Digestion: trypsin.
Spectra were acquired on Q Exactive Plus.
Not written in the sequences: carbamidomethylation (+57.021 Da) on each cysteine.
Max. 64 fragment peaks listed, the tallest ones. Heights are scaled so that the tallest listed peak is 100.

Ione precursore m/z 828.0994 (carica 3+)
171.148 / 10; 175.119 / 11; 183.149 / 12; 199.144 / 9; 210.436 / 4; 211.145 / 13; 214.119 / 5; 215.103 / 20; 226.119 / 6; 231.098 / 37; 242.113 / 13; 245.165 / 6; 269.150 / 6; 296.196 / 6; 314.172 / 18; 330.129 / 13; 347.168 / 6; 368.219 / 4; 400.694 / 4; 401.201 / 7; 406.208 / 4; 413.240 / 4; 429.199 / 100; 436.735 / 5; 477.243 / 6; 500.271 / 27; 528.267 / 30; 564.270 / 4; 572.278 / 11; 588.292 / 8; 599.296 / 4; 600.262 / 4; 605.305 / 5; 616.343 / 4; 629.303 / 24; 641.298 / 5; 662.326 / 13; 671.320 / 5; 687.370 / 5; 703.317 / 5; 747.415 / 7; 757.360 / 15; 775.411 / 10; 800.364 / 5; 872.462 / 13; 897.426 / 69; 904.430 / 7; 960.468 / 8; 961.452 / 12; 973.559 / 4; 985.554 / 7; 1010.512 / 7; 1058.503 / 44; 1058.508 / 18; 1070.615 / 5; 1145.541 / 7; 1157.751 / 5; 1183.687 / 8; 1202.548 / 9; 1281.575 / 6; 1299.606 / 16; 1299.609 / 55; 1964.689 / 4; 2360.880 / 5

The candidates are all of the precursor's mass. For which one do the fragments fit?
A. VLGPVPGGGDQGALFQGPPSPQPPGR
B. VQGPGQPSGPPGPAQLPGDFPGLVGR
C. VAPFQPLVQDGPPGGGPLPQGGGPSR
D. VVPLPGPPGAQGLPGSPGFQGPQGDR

Result: D, VVPLPGPPGAQGLPGSPGFQGPQGDR.

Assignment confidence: secure, 99%
Matched peaks: y13 at 1299.609, y10 at 1058.503, y6 at 629.303, y7 at 757.360, int. PGS at 242.113, y9 at 961.452, y1 at 175.119, y5 at 572.278, a2 at 171.148, b2 at 199.144, y12 at 1202.548, y20(2+) at 960.468, b13 at 1183.687, y8 at 904.430, y11 at 1145.541, b3 at 296.196, int. PGA at 226.119, int. PGPPGA at 477.243, y3 at 347.168, y13-18(2+) at 641.298, b12 at 1070.615, y11-18(2+) at 564.270, int. PGPPG at 406.208